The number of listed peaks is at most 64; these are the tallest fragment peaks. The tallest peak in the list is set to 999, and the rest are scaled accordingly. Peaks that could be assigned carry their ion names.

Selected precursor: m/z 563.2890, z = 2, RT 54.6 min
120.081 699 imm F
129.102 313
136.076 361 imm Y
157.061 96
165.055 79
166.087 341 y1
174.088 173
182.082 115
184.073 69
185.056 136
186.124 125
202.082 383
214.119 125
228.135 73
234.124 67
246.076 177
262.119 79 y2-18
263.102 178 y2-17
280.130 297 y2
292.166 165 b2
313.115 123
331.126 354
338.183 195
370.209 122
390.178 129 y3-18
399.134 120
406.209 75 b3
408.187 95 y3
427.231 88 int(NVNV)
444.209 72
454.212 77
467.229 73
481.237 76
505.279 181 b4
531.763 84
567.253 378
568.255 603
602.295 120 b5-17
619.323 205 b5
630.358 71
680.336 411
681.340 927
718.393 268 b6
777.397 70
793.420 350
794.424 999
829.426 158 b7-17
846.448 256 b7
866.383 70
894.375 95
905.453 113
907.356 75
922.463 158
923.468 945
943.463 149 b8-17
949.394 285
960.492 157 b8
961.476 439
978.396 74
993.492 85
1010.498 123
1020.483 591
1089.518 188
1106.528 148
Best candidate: YKNVNVQNF [almost certain, 99%]
PTMs: none | Formula: C51H76N14O15 | Explained intensity: 28% | Source protein: Alpha-actinin-4 (ACTN4, O43707) | Organism: Homo sapiens | Observed mass: 1124.563 Da | Stretches of unproven order: Y1-K2
Likely also present: NSELLNDRY (2+, m/z 562.27): 182.082 = y1; 202.082 = b2; 331.126 = b3; 338.183 = y2; 444.209 = b4; 567.253 = y4; 680.336 = y5; 793.420 = y6; 922.463 = y7

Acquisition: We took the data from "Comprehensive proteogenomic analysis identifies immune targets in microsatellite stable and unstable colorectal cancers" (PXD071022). Source organism: Homo sapiens. Recorded for this sample: material: primary tumor tissue (colon); clinical group: colorectal adenocarcinoma; extract: HLA class I peptides (W6/32 immunoprecipitation). The peptides were analyzed without enzymatic digestion. Acquisition instrument: Orbitrap Ascend.